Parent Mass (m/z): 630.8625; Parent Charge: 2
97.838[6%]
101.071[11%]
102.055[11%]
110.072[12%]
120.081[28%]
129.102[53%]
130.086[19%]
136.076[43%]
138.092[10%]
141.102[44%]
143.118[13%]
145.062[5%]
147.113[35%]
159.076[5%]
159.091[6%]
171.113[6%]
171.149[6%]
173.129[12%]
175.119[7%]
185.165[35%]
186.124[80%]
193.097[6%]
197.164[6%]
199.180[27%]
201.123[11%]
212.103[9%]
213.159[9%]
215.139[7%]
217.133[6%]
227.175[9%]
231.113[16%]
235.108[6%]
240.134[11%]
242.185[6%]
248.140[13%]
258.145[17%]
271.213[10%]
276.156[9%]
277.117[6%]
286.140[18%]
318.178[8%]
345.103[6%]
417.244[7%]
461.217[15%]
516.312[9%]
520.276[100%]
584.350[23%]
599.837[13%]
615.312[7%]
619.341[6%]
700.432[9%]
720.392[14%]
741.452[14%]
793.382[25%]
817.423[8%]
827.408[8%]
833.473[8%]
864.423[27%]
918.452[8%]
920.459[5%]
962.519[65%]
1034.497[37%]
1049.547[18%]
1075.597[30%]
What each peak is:
147.113  y1+ +K
276.156  y2+ +E
520.276  y4+ +PF
619.341  y5+ +V
720.392  y6+ +T
833.473  y7+ +I
417.244  y7++
962.519  y8+ +E
1075.597  y9+ +I
186.124  b1+ +[+57.0215]-K
741.452  b6+
129.102  y1-H2O+
130.086  y1-NH3+
258.145  y2-H2O+
271.213  a2+
102.055  imm E
120.081  imm F
Suggested sequence: [+57.0215]-KIEITVPFEK
Posterior probability: 70%
Other possibilities: K[+57.0215]IEITVPFEK, 20%
The site of the modification is ambiguous.

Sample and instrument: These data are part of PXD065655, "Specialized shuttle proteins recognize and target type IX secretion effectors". The sample was prepared from Flavobacterium johnsoniae. Experimental condition: strain: CJ1827 (streptomycin-resistant derivative of ATCC 17061); material: cell lysate; medium: Casitone Yeast Extract (CYE); extract: anti-GFP co-immunoprecipitation after DSSO cross-linking. The digesting enzyme was trypsin. Acquisition was done on Q Exactive Plus. The peak lists were processed by MaxQuant, which moves fragments of known charge to their 1+ m/z.